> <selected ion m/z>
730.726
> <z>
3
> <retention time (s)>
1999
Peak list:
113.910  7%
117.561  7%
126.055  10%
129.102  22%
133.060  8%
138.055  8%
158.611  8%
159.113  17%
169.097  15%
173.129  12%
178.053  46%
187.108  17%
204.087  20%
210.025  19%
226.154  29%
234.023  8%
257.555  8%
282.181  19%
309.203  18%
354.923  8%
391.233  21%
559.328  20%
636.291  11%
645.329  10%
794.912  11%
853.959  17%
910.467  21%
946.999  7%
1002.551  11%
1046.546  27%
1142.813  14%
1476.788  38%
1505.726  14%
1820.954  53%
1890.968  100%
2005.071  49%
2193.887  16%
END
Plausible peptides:
1. VSLANTQPRGPPASSPAPAPKF, fairly high, 90%
PTMs: none
Formula: C98H156N28O29
Calculated monoisotopic mass: 2189.1593 Da
Explained intensity: 37%
Backbone bonds with an ion: 6 of 21
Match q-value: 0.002
Protein: Zyxin (ZYX, Q15942)
Residues: 245-266
Protein's organism: Homo sapiens
Neutral mass: 2189.156 Da
Annotation:
| m/z | ion |
|---|---|
| 391.233 | y3 |
| 559.328 | y5 |
| 1476.788 | y15 |
| 910.467 | y18++ |
| 1890.968 | y19 |
| 1002.551 | y20++ |
| 187.108 | b2 |
| 169.097 | b2-H2O |
| 282.181 | b3-H2O |
| 159.113 | a2 |

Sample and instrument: This sample is of Homo sapiens origin. Conditions of this sample: material: serum. Take into account that no protease digestion was applied to these peptides. For these measurements the instrument was Q Exactive.